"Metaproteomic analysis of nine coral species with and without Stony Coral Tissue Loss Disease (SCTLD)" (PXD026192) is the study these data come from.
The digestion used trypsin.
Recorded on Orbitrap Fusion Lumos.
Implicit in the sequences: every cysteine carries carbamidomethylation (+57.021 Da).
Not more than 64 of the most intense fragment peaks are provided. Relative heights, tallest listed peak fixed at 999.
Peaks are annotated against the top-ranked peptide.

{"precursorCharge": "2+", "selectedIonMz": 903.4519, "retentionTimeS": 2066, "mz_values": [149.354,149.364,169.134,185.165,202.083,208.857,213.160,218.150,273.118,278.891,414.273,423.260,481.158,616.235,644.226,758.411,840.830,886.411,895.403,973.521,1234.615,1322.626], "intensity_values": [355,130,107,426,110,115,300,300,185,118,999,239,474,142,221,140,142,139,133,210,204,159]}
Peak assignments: 218.150 (y2+ +AK), 414.273 (y4+ +PV), 758.411 (y7+ +CLA), 973.521 (y9+ +TN), 1234.615 (y11+ +CT), 213.160 (b2+ +VI), 185.165 (a2+), 202.083 (int(SN)), 273.118 (int(SNA))
Best match: VISNASCTTNCLAPVAK (0.90)
Mods: only the fixed ones; Chemical formula: C74H128N22O26S2; Precursor mass error: +4.5 ppm; Matched intensity: 54%; Backbone bonds with an ion: 6 of 16; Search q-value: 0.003; Specificity: one end was not made by the enzyme; Order not fixed by the main ion series: V1-I2, S3-S6, C7-T8, T9-N10, C11-A13, P14-V15, A16-K17